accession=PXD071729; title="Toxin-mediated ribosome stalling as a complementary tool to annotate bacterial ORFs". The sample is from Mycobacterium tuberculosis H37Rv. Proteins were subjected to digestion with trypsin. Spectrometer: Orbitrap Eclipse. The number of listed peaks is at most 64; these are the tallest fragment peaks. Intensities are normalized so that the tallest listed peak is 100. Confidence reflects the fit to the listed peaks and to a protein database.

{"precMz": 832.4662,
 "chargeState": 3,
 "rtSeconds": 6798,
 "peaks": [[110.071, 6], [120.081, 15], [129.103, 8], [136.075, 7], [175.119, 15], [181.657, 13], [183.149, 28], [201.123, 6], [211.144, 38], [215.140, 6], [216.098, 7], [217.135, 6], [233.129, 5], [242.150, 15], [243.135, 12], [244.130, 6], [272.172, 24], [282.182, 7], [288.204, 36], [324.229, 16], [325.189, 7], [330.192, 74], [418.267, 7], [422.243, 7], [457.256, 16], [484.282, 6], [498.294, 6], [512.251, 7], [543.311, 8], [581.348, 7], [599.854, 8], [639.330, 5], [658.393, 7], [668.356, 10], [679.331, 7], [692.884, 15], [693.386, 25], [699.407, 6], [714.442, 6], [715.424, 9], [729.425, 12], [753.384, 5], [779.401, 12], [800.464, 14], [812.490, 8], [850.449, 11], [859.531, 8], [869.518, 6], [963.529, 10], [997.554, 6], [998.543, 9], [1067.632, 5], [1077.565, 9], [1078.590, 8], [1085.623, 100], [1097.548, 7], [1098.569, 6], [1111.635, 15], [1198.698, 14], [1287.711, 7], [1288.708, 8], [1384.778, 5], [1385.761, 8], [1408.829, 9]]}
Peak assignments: y1 = 175.119; y2 = 288.204; y6 = 658.393; y7 = 729.425; y8 = 800.464; y9 = 963.529; y10 = 1077.565; y12 = 1287.711; y13 = 1384.778; y13^2 = 692.884; b7 = 699.407; b8 = 812.490; b9 = 869.518; b11 = 1111.635; y20-H2O^2 = 997.554; b13-NH3 = 1288.708; internal-SGA = 216.098; internal-GAI = 242.150; internal-PLN = 325.189; internal-PPLN = 422.243; immonium Y = 136.075; y13^2 iso1 = 693.386
Candidate peptides:
* KIIESGAIGLEPPLNYAALAADIR: 99%
Modified residues: none
Monoisotopic mass: 2494.3795 Da
Matched intensity: 30%
Protein: Long-chain-fatty-acid--CoA ligase FadD13 (fadD2, P95227)
Residues: 35-58
Protein's organism: Mycobacterium tuberculosis
Measured neutral mass: 2494.377 Da
Stretches of unproven order: K1-A7, L10-E11, P13-L14, L19-D22